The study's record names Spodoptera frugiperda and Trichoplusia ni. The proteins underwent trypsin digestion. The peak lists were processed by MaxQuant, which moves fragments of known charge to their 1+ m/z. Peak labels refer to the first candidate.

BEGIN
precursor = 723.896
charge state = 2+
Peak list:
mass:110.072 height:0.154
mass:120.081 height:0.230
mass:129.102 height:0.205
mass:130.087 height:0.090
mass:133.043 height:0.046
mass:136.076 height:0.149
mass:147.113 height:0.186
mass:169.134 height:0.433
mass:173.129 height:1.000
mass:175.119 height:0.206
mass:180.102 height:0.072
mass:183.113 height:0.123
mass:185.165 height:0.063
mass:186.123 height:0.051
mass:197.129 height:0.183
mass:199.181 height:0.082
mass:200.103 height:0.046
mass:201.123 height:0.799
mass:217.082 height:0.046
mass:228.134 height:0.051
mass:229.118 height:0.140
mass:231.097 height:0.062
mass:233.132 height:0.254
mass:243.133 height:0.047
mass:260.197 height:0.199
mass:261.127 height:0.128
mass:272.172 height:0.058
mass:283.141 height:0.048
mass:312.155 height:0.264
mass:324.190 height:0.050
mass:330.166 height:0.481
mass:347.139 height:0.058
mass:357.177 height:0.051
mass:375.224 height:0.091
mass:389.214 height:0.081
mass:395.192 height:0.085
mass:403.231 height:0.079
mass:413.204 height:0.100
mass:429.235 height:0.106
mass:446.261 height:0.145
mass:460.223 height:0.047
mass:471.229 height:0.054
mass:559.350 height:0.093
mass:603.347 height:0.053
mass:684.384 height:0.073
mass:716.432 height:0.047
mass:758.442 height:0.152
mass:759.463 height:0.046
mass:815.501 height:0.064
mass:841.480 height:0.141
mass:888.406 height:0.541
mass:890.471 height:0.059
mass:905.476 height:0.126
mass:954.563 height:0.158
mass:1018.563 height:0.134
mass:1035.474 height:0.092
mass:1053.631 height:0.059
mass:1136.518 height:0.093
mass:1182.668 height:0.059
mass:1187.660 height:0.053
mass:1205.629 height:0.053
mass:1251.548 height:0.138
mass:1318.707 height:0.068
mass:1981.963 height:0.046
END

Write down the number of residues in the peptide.
13 residues.

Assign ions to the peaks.
y1 +K (147.11), y2 +L (260.20), y3 +D (375.22), y4 +A (446.26), y5 +I (559.35), y7 +AQ (758.44), y8 +M(ox) (905.48), y9 +L (1018.56), b2 +SI (201.12), b3 +E (330.17), b4 +V (429.24), y1-H2O (129.10), y1-NH3 (130.09), y8-CH4SO (841.48), y9-CH4SO (954.56), y10-CH4SO (1053.63), y11-CH4SO (1182.67), b2-H2O (183.11), b3-H2O (312.16), a2 (173.13), internal AQ (200.10), internal EV (229.12), internal LM(ox)-CO (233.13), internal IE (243.13), internal LM(ox) (261.13), internal M(ox)AQ (347.14), internal LM(ox)AQ (460.22)

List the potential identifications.
SIEVLM(ox)AQIADLK
Reliability: high

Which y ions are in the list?
y1, y2, y3, y4, y5, y7, y8 and y9.

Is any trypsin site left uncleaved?
None present.

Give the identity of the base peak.
m/z 173.129 is labelled a2, which refers to the first 2 residues (SI), charge 1+, minus CO.

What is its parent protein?
Unconventional myosin-Va isoform X1 (LOC118279629, A0A9R0E4E4, Spodoptera frugiperda), residues 952 to 964 (not unique: other genes encoding it, 2).